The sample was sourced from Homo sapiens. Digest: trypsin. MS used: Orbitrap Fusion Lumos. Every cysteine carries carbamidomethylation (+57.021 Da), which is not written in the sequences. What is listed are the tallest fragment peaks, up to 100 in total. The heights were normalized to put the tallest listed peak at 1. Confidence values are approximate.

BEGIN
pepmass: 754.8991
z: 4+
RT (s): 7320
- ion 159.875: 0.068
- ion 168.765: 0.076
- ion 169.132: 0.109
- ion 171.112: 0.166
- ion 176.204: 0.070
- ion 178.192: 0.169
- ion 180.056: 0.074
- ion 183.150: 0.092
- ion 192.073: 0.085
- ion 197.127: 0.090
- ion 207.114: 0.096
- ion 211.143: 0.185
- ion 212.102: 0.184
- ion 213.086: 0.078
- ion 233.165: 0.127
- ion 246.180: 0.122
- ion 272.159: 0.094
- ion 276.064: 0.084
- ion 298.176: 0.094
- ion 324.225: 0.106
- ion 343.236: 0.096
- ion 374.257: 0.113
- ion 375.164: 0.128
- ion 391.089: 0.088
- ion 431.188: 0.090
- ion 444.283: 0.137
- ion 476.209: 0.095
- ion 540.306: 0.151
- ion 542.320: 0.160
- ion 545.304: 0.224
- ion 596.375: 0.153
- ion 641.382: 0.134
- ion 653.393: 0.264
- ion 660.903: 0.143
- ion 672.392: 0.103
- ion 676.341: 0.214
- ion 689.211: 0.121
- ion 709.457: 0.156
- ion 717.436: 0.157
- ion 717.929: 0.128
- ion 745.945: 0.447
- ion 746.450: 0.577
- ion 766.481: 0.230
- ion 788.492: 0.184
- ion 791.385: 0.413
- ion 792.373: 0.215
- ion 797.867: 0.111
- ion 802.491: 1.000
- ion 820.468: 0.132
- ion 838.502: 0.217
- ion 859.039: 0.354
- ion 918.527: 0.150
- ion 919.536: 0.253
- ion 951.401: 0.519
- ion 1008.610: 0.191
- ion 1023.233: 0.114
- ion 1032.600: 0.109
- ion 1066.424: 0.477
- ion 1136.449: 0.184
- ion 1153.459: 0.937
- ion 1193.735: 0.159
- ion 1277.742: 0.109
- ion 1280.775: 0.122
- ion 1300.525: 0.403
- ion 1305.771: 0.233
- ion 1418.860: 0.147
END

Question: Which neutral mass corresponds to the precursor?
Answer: Result 3015.567 Da; calc: (m/z − 1.00728) × 4.

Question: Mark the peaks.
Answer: 246.18 y2; 545.30 y5; 676.34 y6; 791.39 y7; 951.40 y8; 476.21 y8++; 1066.42 y9; 1153.46 y10; 1300.53 y11; 171.11 b2; 596.38 b6; 709.46 b7; 838.50 b8; 1008.61 b10; 1193.74 b12; 1280.78 b13; 745.95 b15++; 802.49 b16++; 859.04 b17++; 1136.45 y10-NH3; 169.13 internal PV-CO; 183.15 internal PL-CO; 197.13 internal PV; 211.14 internal PL; 276.06 internal DC; 298.18 internal PVT; 391.09 internal DCD; 540.31 internal PVTLE; 746.45 b15++ 13C

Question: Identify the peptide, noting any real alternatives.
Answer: GIKPVTLELGGKSPLIIFSDCDMNNAVK
Chance of being right: 0.99

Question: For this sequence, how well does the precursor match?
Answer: The computed m/z is 754.9016; the error is therefore -3.3 ppm.

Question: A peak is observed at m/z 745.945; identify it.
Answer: For m/z 745.945, the assignment is b15++: the first 15 residues (GIKPVTLELGGKSPL), charge 2+.

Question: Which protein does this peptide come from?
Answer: 4-trimethylaminobutyraldehyde dehydrogenase (ALDH9A1, P49189), residues 247 to 274.

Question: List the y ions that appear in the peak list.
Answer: y2, y5, y6, y7, y8, y9, y10 and y11.